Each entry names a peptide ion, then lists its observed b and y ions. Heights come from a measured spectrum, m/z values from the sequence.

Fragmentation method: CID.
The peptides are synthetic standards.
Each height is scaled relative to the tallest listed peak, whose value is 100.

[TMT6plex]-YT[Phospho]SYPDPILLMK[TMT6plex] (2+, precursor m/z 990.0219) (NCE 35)
1) (1603.768; 3) [b11]
2) (1586.810; 1) [y11]
3) (1472.728; 2) [b10]
4) (1405.796; 36) [y10]
5) (1359.644; 1) [b9]
6) (1318.764; 11) [y9]
7) (1246.559; 2) [b8]
8) (1155.701; 53) [y8]
9) (1058.648; 2) [y7]
10) (1036.423; 44) [b6]
11) (943.621; 100) [y6]
12) (921.396; 4) [b5]
13) (846.568; 4) [y5]
14) (824.343; 16) [b4]
15) (793.909; 2) [y11++]
16) (733.484; 10) [y4]
17) (703.402; 2) [y10++]
18) (661.280; 3) [b3]
19) (659.886; 1) [y9++]
20) (620.400; 10) [y3]
21) (574.248; 7) [b2]
22) (507.316; 7) [y2]
23) (472.314; 1) [y6++]
24) (393.234; 6) [b1]
25) (376.276; 19) [y1]

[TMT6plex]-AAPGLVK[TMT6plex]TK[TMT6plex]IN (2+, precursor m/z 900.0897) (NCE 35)
1) (1554.035; 3) [b9]
2) (1498.972; 4) [y10]
3) (1427.935; 23) [y9]
4) (1330.882; 1) [y8]
5) (1196.777; 3) [b8]
6) (1160.777; 6) [y6]
7) (1095.729; 10) [b7]
8) (1061.708; 5) [y5]
9) (834.063; 100) [b10++]
10) (777.521; 41) [b9++]
11) (749.990; 29) [y10++]
12) (738.471; 6) [b6]
13) (714.471; 25) [y9++]
14) (704.450; 11) [y4]
15) (639.403; 9) [b5]
16) (637.434; 4) [y7++]
17) (603.403; 2) [y3]
18) (531.358; 2) [y5++]
19) (526.319; 4) [b4]
20) (469.297; 1) [b3]
21) (372.244; 20) [b2]
22) (301.207; 13) [b1]

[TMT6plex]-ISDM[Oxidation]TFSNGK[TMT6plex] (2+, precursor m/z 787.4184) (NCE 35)
1) (1231.583; 14) [y9]
2) (1198.561; 2) [b9]
3) (1144.551; 4) [y8]
4) (1141.540; 3) [b8]
5) (1029.524; 33) [y7]
6) (1027.497; 3) [b7]
7) (940.465; 5) [b6]
8) (882.488; 10) [y6]
9) (793.396; 2) [b5]
10) (781.441; 5) [y5]
11) (692.349; 5) [b4]
12) (634.372; 17) [y4]
13) (616.295; 2) [y9++]
14) (547.340; 12) [y3]
15) (545.313; 100) [b3]
16) (433.297; 9) [y2]
17) (430.286; 9) [b2]
18) (376.276; 8) [y1]
19) (343.254; 17) [b1]

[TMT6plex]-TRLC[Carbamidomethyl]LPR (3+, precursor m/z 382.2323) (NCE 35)
1) (873.518; 1) [b5]
2) (760.434; 1) [b4]
3) (658.370; 15) [y5]
4) (600.403; 5) [b3]
5) (545.286; 40) [y4]
6) (487.319; 7) [b2]
7) (485.789; 37) [b6++]
8) (437.263; 100) [b5++]
9) (407.739; 8) [y6++]
10) (385.256; 15) [y3]
11) (331.218; 7) [b1]
12) (329.689; 6) [y5++]
13) (300.705; 8) [b3++]
14) (273.147; 15) [y4++]
15) (272.172; 73) [y2]
16) (244.163; 34) [b2++]
17) (193.132; 1) [y3++]
18) (175.119; 27) [y1]
19) (136.589; 2) [y2++]

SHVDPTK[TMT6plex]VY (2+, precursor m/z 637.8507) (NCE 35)
1) (1050.603; 52) [y7]
2) (951.535; 73) [y6]
3) (836.508; 100) [y5]
4) (739.455; 4) [y4]
5) (594.335; 6) [y8++]
6) (547.314; 79) [b8++]
7) (536.246; 2) [b5]
8) (525.805; 1) [y7++]
9) (497.780; 46) [b7++]
10) (439.194; 67) [b4]
11) (418.758; 3) [y5++]
12) (324.167; 46) [b3]
13) (225.098; 51) [b2]

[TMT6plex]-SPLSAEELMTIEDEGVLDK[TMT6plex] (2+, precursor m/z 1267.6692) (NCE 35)
1) (1930.952; 20) [b16]
2) (1920.967; 12) [y15]
3) (1849.930; 19) [y14]
4) (1831.883; 13) [b15]
5) (1774.862; 28) [b14]
6) (1720.888; 28) [y13]
7) (1645.819; 83) [b13]
8) (1591.845; 41) [y12]
9) (1530.792; 33) [b12]
10) (1478.761; 64) [y11]
11) (1401.750; 15) [b11]
12) (1347.720; 85) [y10]
13) (1288.666; 29) [b10]
14) (1246.673; 58) [y9]
15) (1187.618; 80) [b9]
16) (1133.589; 92) [y8]
17) (1109.572; 4) [y18++]
18) (1056.578; 100) [b8]
19) (1004.546; 46) [y7]
20) (943.493; 75) [b7]
21) (925.469; 5) [y14++]
22) (889.519; 95) [y6]
23) (814.451; 28) [b6]
24) (796.426; 1) [y12++]
25) (760.477; 45) [y5]
26) (739.884; 3) [y11++]
27) (703.455; 6) [y4]
28) (685.408; 13) [b5]
29) (614.371; 19) [b4]
30) (604.387; 32) [y3]
31) (527.339; 10) [b3]
32) (491.303; 11) [y2]
33) (376.276; 39) [y1]

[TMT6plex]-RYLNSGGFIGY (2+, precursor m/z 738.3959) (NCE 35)
1) (1294.711; 2) [b10]
2) (1237.689; 4) [b9]
3) (1124.605; 27) [b8]
4) (1090.520; 1) [y10]
5) (977.537; 9) [b7]
6) (920.515; 3) [b6]
7) (863.494; 2) [b5]
8) (814.373; 1) [y8]
9) (776.462; 6) [b4]
10) (700.330; 1) [y7]
11) (662.419; 5) [b3]
12) (647.859; 100) [b10++]
13) (619.348; 48) [b9++]
14) (613.298; 2) [y6]
15) (562.806; 65) [b8++]
16) (556.277; 2) [y5]
17) (549.335; 32) [b2]
18) (499.255; 2) [y4]
19) (489.272; 8) [b7++]
20) (460.761; 3) [b6++]
21) (432.250; 3) [b5++]
22) (386.271; 4) [b1]
23) (352.187; 3) [y3]
24) (239.103; 2) [y2]

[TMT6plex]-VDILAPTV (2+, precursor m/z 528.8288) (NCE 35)
1) (741.471; 100) [b5]
2) (670.434; 12) [b4]
3) (557.350; 1) [b3]
4) (500.308; 5) [y5]
5) (444.266; 8) [b2]
6) (387.224; 9) [y4]
7) (316.187; 68) [y3]
8) (219.134; 2) [y2]

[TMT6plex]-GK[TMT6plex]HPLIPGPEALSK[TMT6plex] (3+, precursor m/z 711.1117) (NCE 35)
1) (1350.819; 2) [y11]
2) (1140.683; 5) [y9]
3) (1104.729; 29) [b6]
4) (1027.599; 68) [y8]
5) (991.645; 3) [b5]
6) (930.546; 6) [y7]
7) (878.561; 1) [b4]
8) (873.524; 7) [y6]
9) (835.014; 5) [b12++]
10) (781.508; 10) [b3]
11) (778.472; 4) [b11++]
12) (776.472; 1) [y5]
13) (742.953; 2) [b10++]
14) (678.432; 13) [b9++]
15) (675.913; 13) [y11++]
16) (647.429; 9) [y4]
17) (644.450; 3) [b2]
18) (629.905; 8) [b8++]
19) (627.387; 2) [y10++]
20) (601.395; 6) [b7++]
21) (576.392; 8) [y3]
22) (570.845; 5) [y9++]
23) (552.868; 100) [b6++]
24) (514.303; 47) [y8++]
25) (496.326; 54) [b5++]
26) (465.777; 1) [y7++]
27) (463.308; 14) [y2]
28) (439.784; 3) [b4++]
29) (437.266; 7) [y6++]
30) (391.258; 11) [b3++]
31) (376.276; 6) [y1]

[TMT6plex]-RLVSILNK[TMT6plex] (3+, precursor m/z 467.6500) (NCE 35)
1) (1025.667; 2) [b7]
2) (1015.671; 1) [y7]
3) (911.624; 6) [b6]
4) (902.587; 2) [y6]
5) (803.519; 5) [y5]
6) (798.540; 19) [b5]
7) (716.487; 8) [y4]
8) (685.456; 7) [b4]
9) (603.403; 55) [y3]
10) (598.424; 4) [b3]
11) (513.337; 55) [b7++]
12) (499.355; 3) [b2]
13) (490.319; 100) [y2]
14) (456.316; 58) [b6++]
15) (399.774; 37) [b5++]
16) (386.271; 51) [b1]
17) (376.276; 37) [y1]
18) (358.747; 1) [y4++]
19) (343.232; 39) [b4++]
20) (302.205; 3) [y3++]
21) (299.716; 6) [b3++]
22) (250.181; 5) [b2++]
23) (245.663; 2) [y2++]
24) (193.639; 8) [b1++]
25) (188.642; 1) [y1++]

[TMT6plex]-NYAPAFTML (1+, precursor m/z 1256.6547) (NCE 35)
1) (1125.560; 69) [b8]
2) (994.520; 64) [b7]
3) (913.449; 2) [y8]
4) (893.472; 65) [b6]
5) (750.385; 4) [y7]
6) (746.403; 36) [b5]
7) (679.348; 16) [y6]
8) (675.366; 6) [b4]
9) (578.314; 100) [b3]
10) (507.276; 43) [b2]

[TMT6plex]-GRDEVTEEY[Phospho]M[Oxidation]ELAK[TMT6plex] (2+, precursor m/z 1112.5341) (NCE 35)
1) (1937.876; 3) [y13]
2) (1848.792; 18) [b13]
3) (1781.775; 7) [y12]
4) (1777.755; 8) [b12]
5) (1666.748; 26) [y11]
6) (1664.671; 9) [b11]
7) (1537.706; 12) [y10]
8) (1535.629; 3) [b10]
9) (1438.637; 16) [y9]
10) (1388.593; 12) [b9]
11) (1337.590; 2) [y8]
12) (1208.547; 6) [y7]
13) (1145.564; 26) [b8]
14) (1079.505; 75) [y6]
15) (1016.521; 52) [b7]
16) (969.442; 12) [y13++]
17) (924.900; 11) [b13++]
18) (891.391; 4) [y12++]
19) (889.381; 2) [b12++]
20) (887.478; 9) [b6]
21) (836.475; 17) [y5]
22) (833.878; 2) [y11++]
23) (832.839; 4) [b11++]
24) (786.431; 28) [b5]
25) (768.318; 1) [b10++]
26) (689.440; 11) [y4]
27) (687.362; 19) [b4]
28) (669.299; 2) [y8++]
29) (604.777; 2) [y7++]
30) (573.285; 1) [b8++]
31) (560.397; 18) [y3]
32) (558.320; 100) [b3]
33) (508.764; 4) [b7++]
34) (447.313; 16) [y2]
35) (443.293; 3) [b2]
36) (376.276; 35) [y1]

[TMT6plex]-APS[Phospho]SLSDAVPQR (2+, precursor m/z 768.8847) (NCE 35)
1) (1362.650; 7) [b11]
2) (1236.562; 22) [y11]
3) (1139.509; 28) [y10]
4) (1137.539; 46) [b9]
5) (1038.471; 13) [b8]
6) (972.511; 35) [y9]
7) (967.434; 41) [b7]
8) (885.479; 7) [y8]
9) (852.407; 2) [b6]
10) (772.395; 2) [y7]
11) (685.363; 10) [y6]
12) (652.290; 4) [b4]
13) (618.785; 2) [y11++]
14) (570.336; 100) [y5]
15) (565.258; 5) [b3]
16) (499.299; 8) [y4]
17) (400.230; 44) [y3]
18) (398.260; 2) [b2]
19) (386.701; 1) [y7++]
20) (343.185; 1) [y6++]
21) (301.207; 35) [b1]